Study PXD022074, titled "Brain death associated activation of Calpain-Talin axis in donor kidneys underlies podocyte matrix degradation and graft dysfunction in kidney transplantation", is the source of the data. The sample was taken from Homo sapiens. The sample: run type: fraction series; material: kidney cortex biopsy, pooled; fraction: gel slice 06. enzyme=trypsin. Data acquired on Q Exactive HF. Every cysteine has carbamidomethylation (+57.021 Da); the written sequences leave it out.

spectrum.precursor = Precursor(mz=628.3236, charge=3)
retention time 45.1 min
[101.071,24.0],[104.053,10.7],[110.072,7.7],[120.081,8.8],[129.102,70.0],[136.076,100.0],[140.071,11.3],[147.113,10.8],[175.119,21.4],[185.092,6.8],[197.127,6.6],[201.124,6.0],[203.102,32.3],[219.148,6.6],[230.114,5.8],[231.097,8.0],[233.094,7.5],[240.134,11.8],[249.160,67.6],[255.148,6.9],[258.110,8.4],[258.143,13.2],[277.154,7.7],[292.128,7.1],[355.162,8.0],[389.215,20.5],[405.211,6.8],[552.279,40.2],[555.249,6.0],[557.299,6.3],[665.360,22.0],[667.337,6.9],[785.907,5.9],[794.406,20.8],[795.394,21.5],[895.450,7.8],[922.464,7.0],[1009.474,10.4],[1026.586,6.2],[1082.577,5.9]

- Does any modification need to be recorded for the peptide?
  Nope.

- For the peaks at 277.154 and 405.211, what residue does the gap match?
  The gap is 128.057, which matches glutamine (Q), residue mass 128.059.

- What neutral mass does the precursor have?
  In daltons, 1881.949, from (m/z − 1.00728) × 3.

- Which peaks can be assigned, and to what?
  147.113 y1 +K, 389.215 y3 +NQ, 552.279 y4 +Y, 665.360 y5 +I, 794.406 y6 +E, 922.464 y7 +Q, 277.154 b2 +LY, 405.211 b3 +Q, 129.102 y1-H2O, 258.143 y2-NH3, 795.394 y13-NH3++, 249.160 a2, 230.114 internal-QE-CO, 258.110 internal-QE, 292.128 internal-YQ, 101.071 immonium Q, 136.076 immonium Y

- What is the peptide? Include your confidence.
  LYQEKDALQEIYNQK 0.99

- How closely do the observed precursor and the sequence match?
  The error is +0.9 ppm relative to the theoretical m/z of 628.3230.